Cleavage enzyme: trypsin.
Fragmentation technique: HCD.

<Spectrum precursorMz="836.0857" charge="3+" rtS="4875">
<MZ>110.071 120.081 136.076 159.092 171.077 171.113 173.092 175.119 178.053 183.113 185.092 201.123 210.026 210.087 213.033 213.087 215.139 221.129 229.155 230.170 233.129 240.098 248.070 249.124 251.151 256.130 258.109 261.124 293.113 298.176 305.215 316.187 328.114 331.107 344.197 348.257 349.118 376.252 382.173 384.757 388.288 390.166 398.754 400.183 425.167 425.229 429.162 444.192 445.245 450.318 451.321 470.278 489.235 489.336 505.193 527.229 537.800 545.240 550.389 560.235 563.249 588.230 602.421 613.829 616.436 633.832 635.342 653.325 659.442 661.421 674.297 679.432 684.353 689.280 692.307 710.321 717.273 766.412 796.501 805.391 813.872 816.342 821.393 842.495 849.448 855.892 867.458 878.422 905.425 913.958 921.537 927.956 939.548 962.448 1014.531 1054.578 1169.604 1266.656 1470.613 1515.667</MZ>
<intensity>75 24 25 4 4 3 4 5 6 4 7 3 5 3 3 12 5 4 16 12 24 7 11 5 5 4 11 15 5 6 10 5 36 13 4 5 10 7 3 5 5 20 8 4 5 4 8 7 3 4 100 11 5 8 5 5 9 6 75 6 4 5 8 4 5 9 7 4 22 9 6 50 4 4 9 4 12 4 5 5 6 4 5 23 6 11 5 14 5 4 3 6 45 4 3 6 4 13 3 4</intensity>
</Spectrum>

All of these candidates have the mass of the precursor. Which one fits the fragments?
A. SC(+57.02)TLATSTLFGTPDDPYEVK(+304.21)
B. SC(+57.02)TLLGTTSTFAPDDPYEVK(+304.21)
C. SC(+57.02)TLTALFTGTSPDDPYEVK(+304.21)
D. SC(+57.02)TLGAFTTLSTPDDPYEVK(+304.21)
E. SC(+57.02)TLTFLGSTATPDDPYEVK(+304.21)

SC(+57.02)TLTFLGSTATPDDPYEVK(+304.21), candidate E.

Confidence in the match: 99%
Fragment assignments:
y1	451.32
y2	550.39
y3	679.43
y5	939.55
int PDD	328.11
imm Y	136.08
int PY-CO	233.13
imm F	120.08
y4	842.50
int PYE	390.17
int PY	261.12
y8	1266.66
b3-H2O	331.11
int PD	213.09
int PDDPYE	717.27
b2	248.07
y5++	470.28
tag ion	305.22
b3	349.12
y3-H2O	661.42
b6-H2O	692.31
y8++	633.83
int TPDD	429.16
int PD-CO	185.09
b4-H2O	444.19
b5-H2O	545.24
y6	1054.58
int TLT-H2O	298.18
b7-H2O	805.39
int PDDPY	588.23
int TF	249.12
int TL	215.14
int YE	293.11
int PYEV	489.24
int TLT	316.19
int DPYE	505.19
int PDDP	425.17
int TA	173.09
b6	710.32
y9++	684.35
int TF-CO	221.13
y7	1169.60
b5	563.25
int LG	171.11
y5-H2O	921.54